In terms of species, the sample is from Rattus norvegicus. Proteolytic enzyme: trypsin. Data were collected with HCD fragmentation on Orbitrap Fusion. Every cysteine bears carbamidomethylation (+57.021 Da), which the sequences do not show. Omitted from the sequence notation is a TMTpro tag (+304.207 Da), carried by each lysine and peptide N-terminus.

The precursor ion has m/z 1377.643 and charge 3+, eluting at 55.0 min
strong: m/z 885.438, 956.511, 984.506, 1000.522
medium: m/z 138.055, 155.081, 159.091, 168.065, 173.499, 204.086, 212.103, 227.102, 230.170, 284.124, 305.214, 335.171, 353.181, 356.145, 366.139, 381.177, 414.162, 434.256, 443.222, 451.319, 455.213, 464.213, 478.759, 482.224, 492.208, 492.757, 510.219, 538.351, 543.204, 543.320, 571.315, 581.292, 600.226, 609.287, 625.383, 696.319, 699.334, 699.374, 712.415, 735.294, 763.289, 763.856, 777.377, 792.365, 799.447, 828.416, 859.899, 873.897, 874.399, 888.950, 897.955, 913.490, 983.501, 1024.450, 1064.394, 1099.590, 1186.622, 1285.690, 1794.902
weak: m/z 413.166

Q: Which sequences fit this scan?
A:
- EHQEGVPNSDEGYWDSTTPGPEEVSVSNSSSSK [99%]

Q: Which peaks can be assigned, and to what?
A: 155.08 = internal PG, 159.09 = imm W, 212.10 = internal PN, 227.10 = internal PE, 284.12 = internal GPE, 305.21 = tag ion, 353.18 = internal TPGP, 356.15 = internal PEE, 381.18 = internal PGPE, 413.17 = internal GPEE, 414.16 = internal PNSD, 434.26 = b1+, 443.22 = b5++, 451.32 = y1+, 455.21 = internal PEEV, 492.76 = b6++, 510.22 = internal PGPEE, 538.35 = y2+, 543.20 = internal PNSDE, 543.32 = a2+, 571.32 = b2+, 600.23 = internal PNSDEG, 609.29 = internal PGPEEV, 625.38 = y3+, 699.33 = b10++, 699.37 = b3+, 712.42 = y4+, 763.86 = b11++, 792.37 = b12++, 799.45 = y5+, 828.42 = b4+, 873.90 = b13++, 874.40 = b13++ isotope, 885.44 = b5+, 888.95 = y15-H2O++, 897.96 = y15++, 913.49 = y6+, 956.51 = a6+, 983.50 = y7-NH3+, 984.51 = b6+, 1000.52 = y7+, 1024.45 = b15++, 1099.59 = y8+, 1186.62 = y9+, 1285.69 = y10+, 1794.90 = y15+

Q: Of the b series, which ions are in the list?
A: b1, b2, b3, b4, b5, b6, b10, b11, b12, b13 and b15.

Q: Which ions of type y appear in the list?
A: y1, y2, y3, y4, y5, y6, y7, y8, y9, y10 and y15.

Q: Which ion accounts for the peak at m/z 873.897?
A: Ion b13++ is the peak at m/z 873.897: the first 13 residues (EHQEGVPNSDEGY), charge 2+.